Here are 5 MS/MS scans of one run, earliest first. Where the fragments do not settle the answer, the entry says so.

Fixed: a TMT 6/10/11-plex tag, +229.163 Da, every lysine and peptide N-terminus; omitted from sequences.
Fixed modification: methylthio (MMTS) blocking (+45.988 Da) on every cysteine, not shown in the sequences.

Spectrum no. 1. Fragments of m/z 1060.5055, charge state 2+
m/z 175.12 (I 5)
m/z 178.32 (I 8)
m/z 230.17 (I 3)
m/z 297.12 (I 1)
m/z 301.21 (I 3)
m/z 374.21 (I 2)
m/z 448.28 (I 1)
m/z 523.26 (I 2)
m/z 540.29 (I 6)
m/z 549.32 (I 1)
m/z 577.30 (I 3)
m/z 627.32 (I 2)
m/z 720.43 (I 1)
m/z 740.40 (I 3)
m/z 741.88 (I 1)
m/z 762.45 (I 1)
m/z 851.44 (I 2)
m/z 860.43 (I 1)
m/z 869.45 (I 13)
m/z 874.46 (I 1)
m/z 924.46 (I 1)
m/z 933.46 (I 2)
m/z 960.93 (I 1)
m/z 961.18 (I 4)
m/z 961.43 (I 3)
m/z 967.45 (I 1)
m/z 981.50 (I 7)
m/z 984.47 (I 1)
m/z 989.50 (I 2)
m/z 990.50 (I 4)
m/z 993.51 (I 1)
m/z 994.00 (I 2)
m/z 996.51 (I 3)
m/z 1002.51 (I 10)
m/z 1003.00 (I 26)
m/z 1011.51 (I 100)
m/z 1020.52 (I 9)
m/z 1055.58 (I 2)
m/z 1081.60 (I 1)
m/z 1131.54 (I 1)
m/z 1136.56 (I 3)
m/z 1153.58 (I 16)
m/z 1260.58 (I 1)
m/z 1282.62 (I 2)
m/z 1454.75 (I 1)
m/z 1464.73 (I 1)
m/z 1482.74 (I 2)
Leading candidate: AFTGREFDELSPS[Phospho]AQR
Conf.: near certain
Intensity explained: 66%
Matched peaks:
ion	m/z
y_1	175.12
whole tag	230.17
b_1	301.21
y_3	374.21
b_2	448.28
y_5-H3PO4	540.29
b_3	549.32
b_8++	577.30
y_6-H3PO4	627.32
y_7-H3PO4	740.40
b_11++	741.88
b_5	762.45
b_14-H3PO4++	860.43
y_8-H3PO4	869.45
b_6-NH3	874.46
b_15-H3PO4++	924.46
y_9-H3PO4	984.47
precursor-H3PO4++	1011.51
y_10-H3PO4	1131.54
b_8-NH3	1136.56
b_8	1153.58
y_11-H3PO4	1260.58
b_9	1282.62
a_11	1454.75
b_11-H2O	1464.73
b_11	1482.74

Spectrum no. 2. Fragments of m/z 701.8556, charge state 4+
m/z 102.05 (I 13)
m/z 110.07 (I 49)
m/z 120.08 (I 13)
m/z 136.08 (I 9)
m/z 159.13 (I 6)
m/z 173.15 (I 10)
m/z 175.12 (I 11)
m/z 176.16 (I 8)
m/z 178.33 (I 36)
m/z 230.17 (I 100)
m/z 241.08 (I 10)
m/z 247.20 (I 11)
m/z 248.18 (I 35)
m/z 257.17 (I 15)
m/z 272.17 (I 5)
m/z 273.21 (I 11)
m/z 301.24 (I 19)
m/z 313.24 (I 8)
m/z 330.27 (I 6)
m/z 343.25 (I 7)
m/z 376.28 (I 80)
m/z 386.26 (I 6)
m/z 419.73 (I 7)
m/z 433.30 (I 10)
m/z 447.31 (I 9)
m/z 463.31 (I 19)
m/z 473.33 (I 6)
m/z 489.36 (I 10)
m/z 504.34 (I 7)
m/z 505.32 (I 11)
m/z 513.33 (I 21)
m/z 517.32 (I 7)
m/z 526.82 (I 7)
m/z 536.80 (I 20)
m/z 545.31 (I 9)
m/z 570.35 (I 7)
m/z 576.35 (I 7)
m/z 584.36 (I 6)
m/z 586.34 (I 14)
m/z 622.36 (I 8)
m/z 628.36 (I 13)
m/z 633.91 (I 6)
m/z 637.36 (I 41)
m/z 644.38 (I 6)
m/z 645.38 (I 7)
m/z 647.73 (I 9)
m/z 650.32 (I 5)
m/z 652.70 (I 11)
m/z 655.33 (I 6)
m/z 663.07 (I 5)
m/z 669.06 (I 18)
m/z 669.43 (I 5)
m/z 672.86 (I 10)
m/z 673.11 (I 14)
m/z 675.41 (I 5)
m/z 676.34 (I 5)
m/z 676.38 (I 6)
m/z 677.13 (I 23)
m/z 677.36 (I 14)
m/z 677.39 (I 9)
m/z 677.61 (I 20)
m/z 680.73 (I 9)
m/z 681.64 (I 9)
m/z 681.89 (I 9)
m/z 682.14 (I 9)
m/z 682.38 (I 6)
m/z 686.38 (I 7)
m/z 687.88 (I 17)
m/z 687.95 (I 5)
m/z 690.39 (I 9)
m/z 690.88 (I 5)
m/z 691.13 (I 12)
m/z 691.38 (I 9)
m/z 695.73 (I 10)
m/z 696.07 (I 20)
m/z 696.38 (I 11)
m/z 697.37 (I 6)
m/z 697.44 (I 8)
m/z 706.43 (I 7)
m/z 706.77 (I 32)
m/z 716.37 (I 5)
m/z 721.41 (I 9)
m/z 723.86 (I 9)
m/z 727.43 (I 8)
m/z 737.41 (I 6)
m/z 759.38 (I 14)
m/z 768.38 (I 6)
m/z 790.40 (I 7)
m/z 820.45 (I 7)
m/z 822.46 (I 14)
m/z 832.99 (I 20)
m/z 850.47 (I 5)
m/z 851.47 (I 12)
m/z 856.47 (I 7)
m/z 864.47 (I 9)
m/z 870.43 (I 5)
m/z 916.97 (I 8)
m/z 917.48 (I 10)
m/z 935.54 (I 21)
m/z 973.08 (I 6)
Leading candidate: STVFGTLHVAHS[Phospho]SSLDEVDHK
Conf.: toss-up
Could also be: STVFGTLHVAHSS[Phospho]SLDEVDHK - long shot; STVFGTLHVAHSSS[Phospho]LDEVDHK - long shot
The site of the modification is ambiguous.
Matched peaks under the best match:
ion	m/z
Imm-E	102.05
Imm-H	110.07
Imm-F	120.08
whole tag	230.17
y_2++	257.17
y_1	376.28
y_5-H2O++	419.73
y_2	513.33
b_3	517.32
b_8++	536.80
b_9++	586.34
y_3	628.36
b_16+++	650.32
precursor-H3PO4++++	677.36
precursor-H3PO4++++ isotope	677.61
b_11++	690.39
b_5	721.41
y_4	727.43
y_12-H3PO4++	768.38
b_6	822.46
y_5	856.47
b_7	935.54

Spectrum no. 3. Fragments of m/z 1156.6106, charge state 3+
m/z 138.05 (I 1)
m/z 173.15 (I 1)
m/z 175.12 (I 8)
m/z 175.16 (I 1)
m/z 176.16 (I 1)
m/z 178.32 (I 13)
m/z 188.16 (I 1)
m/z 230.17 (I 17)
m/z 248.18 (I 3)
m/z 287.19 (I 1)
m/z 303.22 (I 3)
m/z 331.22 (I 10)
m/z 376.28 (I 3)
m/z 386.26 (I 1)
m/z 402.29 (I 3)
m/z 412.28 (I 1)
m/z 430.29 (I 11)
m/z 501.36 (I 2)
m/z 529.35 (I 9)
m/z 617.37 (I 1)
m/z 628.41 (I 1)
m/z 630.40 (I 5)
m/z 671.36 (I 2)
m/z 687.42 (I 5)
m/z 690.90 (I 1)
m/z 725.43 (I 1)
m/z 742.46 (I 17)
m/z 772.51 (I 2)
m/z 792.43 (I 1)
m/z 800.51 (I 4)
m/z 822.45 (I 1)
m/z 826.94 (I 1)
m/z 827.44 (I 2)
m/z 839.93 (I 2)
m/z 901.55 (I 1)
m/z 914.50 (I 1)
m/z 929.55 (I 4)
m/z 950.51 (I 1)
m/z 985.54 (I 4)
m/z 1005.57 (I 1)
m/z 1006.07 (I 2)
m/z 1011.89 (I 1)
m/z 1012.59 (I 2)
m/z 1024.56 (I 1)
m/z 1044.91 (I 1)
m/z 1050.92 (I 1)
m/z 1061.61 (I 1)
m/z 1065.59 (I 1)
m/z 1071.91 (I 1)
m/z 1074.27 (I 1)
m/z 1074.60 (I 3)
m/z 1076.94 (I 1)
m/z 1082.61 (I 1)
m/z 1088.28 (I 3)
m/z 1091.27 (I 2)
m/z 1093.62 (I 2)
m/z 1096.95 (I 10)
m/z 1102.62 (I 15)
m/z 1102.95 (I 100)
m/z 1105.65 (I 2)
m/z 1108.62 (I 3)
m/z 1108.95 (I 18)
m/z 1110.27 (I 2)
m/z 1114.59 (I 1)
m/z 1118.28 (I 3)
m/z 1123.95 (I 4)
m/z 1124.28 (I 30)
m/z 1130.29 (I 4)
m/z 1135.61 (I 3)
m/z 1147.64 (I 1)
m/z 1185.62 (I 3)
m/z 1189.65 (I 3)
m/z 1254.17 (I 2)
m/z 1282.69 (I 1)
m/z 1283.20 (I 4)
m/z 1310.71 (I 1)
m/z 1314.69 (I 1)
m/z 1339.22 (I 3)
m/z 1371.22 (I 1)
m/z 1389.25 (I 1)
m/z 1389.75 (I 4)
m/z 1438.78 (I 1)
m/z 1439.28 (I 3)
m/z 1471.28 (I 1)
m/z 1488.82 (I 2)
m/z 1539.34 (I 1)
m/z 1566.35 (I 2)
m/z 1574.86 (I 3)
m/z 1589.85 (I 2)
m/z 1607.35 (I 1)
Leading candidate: TVVTGIEM[Oxidation]FHKS[Phospho]LERAEAGDNLGALVR
Conf.: near certain
Intensity explained: 31%
Matched peaks:
ion	m/z
y_1	175.12
whole tag	230.17
a_1	303.22
b_1	331.22
a_2	402.29
b_2-H2O	412.28
b_2	430.29
a_3	501.36
b_3	529.35
y_6	628.41
b_4	630.40
y_13++	671.36
b_5	687.42
y_7-NH3	725.43
y_7	742.46
a_6	772.51
y_15++	792.43
b_6	800.51
y_16-H3PO4++	826.94
y_16-H3PO4++ isotope	827.44
a_7	901.55
y_9	914.50
b_7	929.55
y_10	985.54
y_17-H3PO4++	1005.57
y_17-H3PO4++ isotope	1006.07
b_8-CH4SO	1012.59
y_11	1114.59
precursor-H3PO4+++	1123.95
y_19-H3PO4++	1147.64
y_12	1185.62
b_20-H3PO4++	1314.69

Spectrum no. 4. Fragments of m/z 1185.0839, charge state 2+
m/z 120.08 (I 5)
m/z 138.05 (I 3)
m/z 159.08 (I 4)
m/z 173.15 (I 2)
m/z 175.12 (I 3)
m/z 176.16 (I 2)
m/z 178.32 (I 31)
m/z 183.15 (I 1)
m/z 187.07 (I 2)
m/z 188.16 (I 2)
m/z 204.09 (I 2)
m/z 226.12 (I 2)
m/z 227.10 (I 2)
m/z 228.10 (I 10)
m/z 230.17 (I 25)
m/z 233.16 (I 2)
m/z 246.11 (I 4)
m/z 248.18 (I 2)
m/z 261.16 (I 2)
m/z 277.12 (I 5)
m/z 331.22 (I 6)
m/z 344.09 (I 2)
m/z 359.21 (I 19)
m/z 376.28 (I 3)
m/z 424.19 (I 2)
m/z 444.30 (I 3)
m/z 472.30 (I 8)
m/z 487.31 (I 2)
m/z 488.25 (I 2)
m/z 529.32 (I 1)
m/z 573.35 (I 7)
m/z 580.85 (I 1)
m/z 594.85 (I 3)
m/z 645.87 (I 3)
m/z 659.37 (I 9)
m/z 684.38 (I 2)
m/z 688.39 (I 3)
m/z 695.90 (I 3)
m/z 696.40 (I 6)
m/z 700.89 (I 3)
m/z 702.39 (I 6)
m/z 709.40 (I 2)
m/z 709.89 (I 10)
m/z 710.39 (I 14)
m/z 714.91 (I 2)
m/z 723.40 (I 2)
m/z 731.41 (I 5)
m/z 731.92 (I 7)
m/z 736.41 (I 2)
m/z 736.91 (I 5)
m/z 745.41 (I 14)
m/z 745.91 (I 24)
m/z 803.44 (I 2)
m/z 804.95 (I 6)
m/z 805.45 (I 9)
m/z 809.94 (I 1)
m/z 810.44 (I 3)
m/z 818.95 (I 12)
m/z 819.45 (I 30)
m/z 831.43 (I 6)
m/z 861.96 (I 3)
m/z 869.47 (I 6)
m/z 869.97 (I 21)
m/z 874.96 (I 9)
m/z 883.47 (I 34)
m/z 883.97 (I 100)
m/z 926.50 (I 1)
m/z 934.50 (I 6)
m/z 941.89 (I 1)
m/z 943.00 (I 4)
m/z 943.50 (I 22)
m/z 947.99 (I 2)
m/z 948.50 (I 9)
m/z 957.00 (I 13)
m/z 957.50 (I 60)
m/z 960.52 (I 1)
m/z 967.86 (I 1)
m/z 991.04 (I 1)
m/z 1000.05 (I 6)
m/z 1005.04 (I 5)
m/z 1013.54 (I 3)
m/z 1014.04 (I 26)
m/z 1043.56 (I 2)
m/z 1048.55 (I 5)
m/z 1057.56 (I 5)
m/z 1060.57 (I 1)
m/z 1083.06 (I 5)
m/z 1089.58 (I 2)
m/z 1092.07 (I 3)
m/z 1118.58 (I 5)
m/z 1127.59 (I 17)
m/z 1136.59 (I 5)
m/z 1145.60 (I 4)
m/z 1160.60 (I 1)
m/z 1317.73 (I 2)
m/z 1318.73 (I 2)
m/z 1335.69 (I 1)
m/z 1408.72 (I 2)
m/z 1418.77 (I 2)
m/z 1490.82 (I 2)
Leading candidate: ELTEEKETAFEFLSS[Phospho]A
Conf.: toss-up
Could also be: ELTEEKETAFEFLS[Phospho]SA - toss-up
The site of the modification is ambiguous.
Matched peaks under the best match:
ion	m/z
Imm-F	120.08
y_2-H3PO4	159.08
whole tag	230.17
y_3-H3PO4	246.11
a_1	331.22
y_3	344.09
b_1	359.21
int FEF	424.19
a_2	444.30
b_2	472.30
b_3	573.35
b_4-H2O	684.38
b_8-H2O++	700.89
b_4	702.39
b_8++	709.89
b_8++ isotope	710.39
b_9-H2O++	736.41
b_9++	745.41
b_9++ isotope	745.91
a_5	803.44
b_10-H2O++	809.94
b_10-NH3++	810.44
b_10++	818.95
b_5	831.43
b_11++	883.47
b_12-H2O++	947.99
b_12++	957.00
b_13-NH3++	1005.04
b_13++	1013.54
b_14-NH3++	1048.55
b_7	1317.73
b_7 isotope	1318.73
b_8	1418.77

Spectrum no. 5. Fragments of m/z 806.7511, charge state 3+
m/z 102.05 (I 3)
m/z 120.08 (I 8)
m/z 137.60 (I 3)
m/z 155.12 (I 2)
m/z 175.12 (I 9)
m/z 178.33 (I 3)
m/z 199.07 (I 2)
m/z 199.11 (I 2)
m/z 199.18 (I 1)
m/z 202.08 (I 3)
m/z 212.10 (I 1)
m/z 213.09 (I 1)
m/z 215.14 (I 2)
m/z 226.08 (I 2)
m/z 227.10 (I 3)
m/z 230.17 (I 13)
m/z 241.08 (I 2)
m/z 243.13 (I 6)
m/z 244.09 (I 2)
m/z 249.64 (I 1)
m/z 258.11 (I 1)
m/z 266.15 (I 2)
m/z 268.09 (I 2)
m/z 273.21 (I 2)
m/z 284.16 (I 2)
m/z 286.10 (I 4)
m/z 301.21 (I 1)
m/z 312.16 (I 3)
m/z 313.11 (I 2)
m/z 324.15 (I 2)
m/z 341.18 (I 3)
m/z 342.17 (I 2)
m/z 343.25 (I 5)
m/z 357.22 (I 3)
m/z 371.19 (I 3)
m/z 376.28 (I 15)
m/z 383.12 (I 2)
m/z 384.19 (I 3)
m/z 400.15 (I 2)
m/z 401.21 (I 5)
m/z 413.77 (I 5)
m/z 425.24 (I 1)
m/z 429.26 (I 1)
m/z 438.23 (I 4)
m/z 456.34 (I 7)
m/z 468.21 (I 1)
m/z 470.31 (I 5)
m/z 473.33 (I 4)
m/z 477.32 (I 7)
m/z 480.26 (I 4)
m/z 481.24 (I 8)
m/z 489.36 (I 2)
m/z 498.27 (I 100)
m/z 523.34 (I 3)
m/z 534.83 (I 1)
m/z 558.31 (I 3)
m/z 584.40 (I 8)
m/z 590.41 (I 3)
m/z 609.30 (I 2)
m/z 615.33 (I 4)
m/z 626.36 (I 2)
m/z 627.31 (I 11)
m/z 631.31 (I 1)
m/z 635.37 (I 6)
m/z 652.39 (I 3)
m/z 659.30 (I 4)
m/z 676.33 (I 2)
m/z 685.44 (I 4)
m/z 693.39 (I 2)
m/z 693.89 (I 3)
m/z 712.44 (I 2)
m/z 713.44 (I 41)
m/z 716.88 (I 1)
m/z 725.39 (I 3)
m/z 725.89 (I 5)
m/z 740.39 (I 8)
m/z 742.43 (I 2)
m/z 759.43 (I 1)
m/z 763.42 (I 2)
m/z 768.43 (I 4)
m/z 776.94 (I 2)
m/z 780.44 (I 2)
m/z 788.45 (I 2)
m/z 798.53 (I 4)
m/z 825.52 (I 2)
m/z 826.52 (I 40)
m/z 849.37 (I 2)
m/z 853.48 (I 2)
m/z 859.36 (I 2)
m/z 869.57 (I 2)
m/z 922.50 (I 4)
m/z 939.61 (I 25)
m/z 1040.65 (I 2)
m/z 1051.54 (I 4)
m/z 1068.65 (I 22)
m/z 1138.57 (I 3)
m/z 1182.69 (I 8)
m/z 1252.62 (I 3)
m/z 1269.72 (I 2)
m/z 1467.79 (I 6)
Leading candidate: LLQEILENSES[Phospho]LLEPPER
Conf.: near certain
Intensity explained: 69%
Matched peaks:
ion	m/z
Imm-E	102.05
y_1	175.12
int EP-CO	199.11
int NS	202.08
int EI-CO	215.14
int EN-H2O	226.08
int EP	227.10
whole tag	230.17
int EI	243.13
int EN	244.09
y_4++	249.64
int QE	258.11
int EPP	324.15
b_1	343.25
int LQE	371.19
y_3-NH3	384.19
y_3	401.21
b_2	456.34
y_4-H2O	480.26
y_4-NH3	481.24
y_4	498.27
b_3	584.40
y_5-H2O	609.30
y_5	627.31
a_4	685.44
b_4	713.44
y_6	740.39
a_5	798.53
b_5	826.52
y_7	853.48
y_8-H3PO4	922.50
b_6	939.61
a_7	1040.65
y_9-H3PO4	1051.54
b_7	1068.65
y_10-H3PO4	1138.57
b_8	1182.69
y_11-H3PO4	1252.62
b_9	1269.72
b_11-H3PO4	1467.79

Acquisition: The sample was taken from Mus musculus. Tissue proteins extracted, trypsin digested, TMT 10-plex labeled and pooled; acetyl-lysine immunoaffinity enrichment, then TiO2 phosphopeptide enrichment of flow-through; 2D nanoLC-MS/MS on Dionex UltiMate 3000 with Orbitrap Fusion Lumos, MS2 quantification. Sample conditions: strain: C57BL/6J; material: quadriceps muscle; extract: TiO2 phosphopeptide enrichment (acetyl-lysine flow-through); sex: male; mixed groups: young, aged, aged + Corylin, pooled reference. The peptides result from digestion with trypsin. Instrument = Orbitrap Fusion Lumos.